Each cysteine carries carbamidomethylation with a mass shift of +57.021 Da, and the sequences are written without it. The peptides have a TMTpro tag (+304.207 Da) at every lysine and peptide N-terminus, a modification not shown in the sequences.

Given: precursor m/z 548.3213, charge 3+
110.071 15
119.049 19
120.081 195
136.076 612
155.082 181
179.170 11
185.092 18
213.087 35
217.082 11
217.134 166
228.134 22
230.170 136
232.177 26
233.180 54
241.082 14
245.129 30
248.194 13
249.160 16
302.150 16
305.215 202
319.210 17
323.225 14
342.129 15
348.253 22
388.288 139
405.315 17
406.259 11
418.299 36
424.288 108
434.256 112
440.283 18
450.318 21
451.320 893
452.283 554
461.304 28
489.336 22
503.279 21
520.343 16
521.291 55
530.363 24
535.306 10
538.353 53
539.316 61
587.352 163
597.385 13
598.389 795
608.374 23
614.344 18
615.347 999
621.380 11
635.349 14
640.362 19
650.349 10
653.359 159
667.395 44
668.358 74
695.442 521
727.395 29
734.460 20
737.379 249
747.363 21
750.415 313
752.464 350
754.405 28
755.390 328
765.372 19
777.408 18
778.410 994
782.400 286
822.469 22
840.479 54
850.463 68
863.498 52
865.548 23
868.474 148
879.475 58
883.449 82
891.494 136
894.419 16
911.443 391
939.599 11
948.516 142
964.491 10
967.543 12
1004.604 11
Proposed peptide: FYYLGPFK (prob. 0.99)
Mods: only the fixed ones
Calculated monoisotopic mass: 1641.9416 Da
Cleavages seen: 7 of 7
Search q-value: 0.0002
Source protein: Cadherin 10 (Cdh10, F1LR98)
Species: Rattus norvegicus
Residues whose order the peaks leave open: none
Assignments: 451.320: y1+, 598.389: y2+, 695.442: y3+, 752.464: y4+, 865.548: y5+, 452.283: b1+, 615.347: b2+, 778.410: b3+, 891.494: b4+, 948.516: b5+, 424.288: a1+, 587.352: a2+, 750.415: a3+, 863.498: a4+, 155.082: int GP, 217.134: int PF-CO, 245.129: int PF, 302.150: int GPF, 120.081: immonium F, 136.076: immonium Y, 305.215: whole tag

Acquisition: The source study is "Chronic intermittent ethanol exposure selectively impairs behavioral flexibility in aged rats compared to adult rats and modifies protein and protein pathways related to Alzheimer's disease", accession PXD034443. This sample is of Rattus norvegicus origin. Experimental condition: material: hippocampus; time: young adult (8 weeks old at start); tmt mix: ethanol gavage and water gavage rats; fraction: 3. Enzymatic digestion was performed using trypsin. Note that the instrument was Q Exactive HF.